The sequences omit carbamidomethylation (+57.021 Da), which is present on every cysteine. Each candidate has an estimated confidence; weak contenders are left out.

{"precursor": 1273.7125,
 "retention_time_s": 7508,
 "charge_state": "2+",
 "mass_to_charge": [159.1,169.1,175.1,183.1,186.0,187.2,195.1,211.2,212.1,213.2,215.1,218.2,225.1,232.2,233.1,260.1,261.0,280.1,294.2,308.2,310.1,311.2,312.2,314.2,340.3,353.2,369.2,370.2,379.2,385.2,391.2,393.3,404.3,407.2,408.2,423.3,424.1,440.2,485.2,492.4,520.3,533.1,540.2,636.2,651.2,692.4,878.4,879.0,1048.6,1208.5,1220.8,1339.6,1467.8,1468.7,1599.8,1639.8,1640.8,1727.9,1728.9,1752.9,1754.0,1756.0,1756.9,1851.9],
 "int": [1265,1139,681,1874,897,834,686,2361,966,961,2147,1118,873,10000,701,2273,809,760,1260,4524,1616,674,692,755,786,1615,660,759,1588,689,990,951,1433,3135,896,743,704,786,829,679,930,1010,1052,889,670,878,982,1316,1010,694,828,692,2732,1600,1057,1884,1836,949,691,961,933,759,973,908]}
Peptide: CVKPPIVIGDISRPAPITVEWAK, fairly confident, 90%
PTMs: only the fixed ones; Mass error: +0.5 ppm; Protein's organism: Escherichia coli; Observed mass: 2545.410 Da; Stretches of unproven order: C1-V2, K3-P4, P5-I6, G9-D10, I11-V19, A22-K23
Peak assignments: 159.1 immonium W, 218.2 y2, 232.2 a2, 260.1 b2, 370.2 b3-H2O, 404.3 y3, 485.2 b4, 533.1 y4, 1467.8 y13, 1468.7 y13 iso1, 1639.8 y15, 1640.8 y15 iso1, 1752.9 y16, 1754.0 y16 iso1, 1851.9 y17

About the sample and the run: Sample species: Escherichia coli. Recorded for this sample: material: cells. Protease for the digest: trypsin. The instrument in this experiment was Orbitrap Fusion Lumos. The fragment scans are low resolution (about ±0.5 m/z).